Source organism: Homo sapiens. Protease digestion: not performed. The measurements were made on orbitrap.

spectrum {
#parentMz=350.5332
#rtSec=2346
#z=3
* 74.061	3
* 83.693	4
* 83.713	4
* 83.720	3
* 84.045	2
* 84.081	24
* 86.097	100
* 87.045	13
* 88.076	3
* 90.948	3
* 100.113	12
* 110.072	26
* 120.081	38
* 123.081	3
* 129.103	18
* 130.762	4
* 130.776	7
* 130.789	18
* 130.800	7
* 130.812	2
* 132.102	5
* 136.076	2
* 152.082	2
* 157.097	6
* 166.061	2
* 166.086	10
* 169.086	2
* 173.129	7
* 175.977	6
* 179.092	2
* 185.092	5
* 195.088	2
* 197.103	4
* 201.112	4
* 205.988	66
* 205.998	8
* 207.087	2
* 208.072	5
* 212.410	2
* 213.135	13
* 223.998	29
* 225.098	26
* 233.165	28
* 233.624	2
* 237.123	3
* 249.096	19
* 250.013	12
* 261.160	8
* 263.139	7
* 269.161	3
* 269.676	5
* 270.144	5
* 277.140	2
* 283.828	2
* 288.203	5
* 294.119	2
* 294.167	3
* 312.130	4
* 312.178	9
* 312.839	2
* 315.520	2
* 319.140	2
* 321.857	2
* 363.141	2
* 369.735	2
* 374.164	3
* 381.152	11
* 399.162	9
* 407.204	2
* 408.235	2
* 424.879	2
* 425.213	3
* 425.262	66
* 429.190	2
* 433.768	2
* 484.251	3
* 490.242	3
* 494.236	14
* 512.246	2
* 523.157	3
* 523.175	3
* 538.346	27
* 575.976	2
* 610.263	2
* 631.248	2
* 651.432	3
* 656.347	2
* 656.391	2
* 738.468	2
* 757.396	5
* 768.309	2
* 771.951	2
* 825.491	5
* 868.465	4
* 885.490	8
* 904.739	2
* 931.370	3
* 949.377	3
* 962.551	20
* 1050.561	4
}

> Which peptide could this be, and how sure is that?
SHSSIIHRL
How sure: 99%

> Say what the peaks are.
86.097  imm L/I
110.072  imm H
132.102  y1
197.103  a2
207.087  b2-H2O
213.135  y3^2
225.098  b2
269.676  y4^2
288.203  y2
294.119  b3-H2O
294.167  HR internal
312.130  b3
369.735  y6^2
381.152  b4-H2O
399.162  b4
408.235  y3-NH3
425.213  HSSI internal
425.262  y3
484.251  a5
494.236  b5-H2O
512.246  b5
538.346  y4
651.432  y5
738.468  y6
825.491  y7
962.551  y8

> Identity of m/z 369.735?
You are looking at y6^2 at m/z 369.735, which corresponds to the last 6 residues (SIIHRL), charge 2+.

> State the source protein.
Serine/threonine-protein kinase TAO2 (TAOK2, Q9UL54), residues 411 to 419.

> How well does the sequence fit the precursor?
m/z (calc) = 350.5332; error = 0.0 ppm.

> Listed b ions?
b2, b3, b4 and b5.